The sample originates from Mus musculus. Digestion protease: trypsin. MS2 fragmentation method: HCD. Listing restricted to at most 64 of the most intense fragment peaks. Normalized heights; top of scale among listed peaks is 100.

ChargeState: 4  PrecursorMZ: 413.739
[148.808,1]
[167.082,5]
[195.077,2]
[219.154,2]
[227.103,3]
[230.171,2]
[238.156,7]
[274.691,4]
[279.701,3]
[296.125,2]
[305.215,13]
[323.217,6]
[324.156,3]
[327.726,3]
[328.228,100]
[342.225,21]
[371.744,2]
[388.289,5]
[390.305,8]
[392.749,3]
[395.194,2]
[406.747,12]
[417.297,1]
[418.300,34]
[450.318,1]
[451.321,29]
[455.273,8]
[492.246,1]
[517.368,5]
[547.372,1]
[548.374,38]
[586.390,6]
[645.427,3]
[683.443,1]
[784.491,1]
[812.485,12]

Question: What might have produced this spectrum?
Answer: (+304.21)-LVS(+79.97)PEPPPK(+304.21)
Match probability: 99%

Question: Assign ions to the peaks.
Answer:
* 548.37 = y2
* 418.30 = b1
* 451.32 = y1
* 305.22 = cleaved tag
* 812.49 = b5-H3PO4
* 390.31 = a1
* 586.39 = b3-H3PO4
* 323.22 = y3++
* 517.37 = b2
* 274.69 = y2++
* 227.10 = int. PE
* 645.43 = y3
* 324.16 = int. PEP
* 371.74 = y4++
* 683.44 = b4-H3PO4

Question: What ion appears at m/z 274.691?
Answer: At m/z 274.691: y2++, corresponding to the last 2 residues (PK), charge 2+.